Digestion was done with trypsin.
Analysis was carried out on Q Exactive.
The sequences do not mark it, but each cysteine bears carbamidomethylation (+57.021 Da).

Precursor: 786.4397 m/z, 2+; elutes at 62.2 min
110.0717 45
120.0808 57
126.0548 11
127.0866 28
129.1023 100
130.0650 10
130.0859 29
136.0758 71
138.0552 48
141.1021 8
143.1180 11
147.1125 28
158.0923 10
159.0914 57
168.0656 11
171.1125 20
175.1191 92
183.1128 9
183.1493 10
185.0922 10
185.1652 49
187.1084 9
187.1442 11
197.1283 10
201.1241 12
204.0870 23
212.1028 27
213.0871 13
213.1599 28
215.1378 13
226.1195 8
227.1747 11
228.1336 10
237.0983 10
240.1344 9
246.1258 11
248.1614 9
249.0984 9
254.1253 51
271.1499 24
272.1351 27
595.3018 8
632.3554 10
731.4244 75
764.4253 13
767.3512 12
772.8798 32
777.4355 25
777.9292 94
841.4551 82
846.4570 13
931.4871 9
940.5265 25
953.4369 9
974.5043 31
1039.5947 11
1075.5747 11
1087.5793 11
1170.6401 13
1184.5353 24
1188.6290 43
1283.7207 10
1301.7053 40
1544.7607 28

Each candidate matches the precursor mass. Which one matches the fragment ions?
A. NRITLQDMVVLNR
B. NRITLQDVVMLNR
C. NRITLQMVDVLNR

Pick B, NRITLQDVVMLNR.

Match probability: 99%
Assignments: 158.0923 is y1-NH3, 175.1191 is y1, 187.1442 is internal IT-CO, 197.1283 is internal IT-H2O, 215.1378 is internal IT, 228.1336 is internal LN, 254.1253 is b2-NH3, 271.1499 is b2, 272.1351 is y2-NH3, 632.3554 is y5, 731.4244 is y6, 777.4355 is p-H2O^2, 777.9292 is p-NH3^2, 841.4551 is b7, 846.4570 is y7, 940.5265 is b8, 974.5043 is y8, 1039.5947 is b9, 1087.5793 is y9, 1170.6401 is b10, 1188.6290 is y10, 1283.7207 is b11, 1301.7053 is y11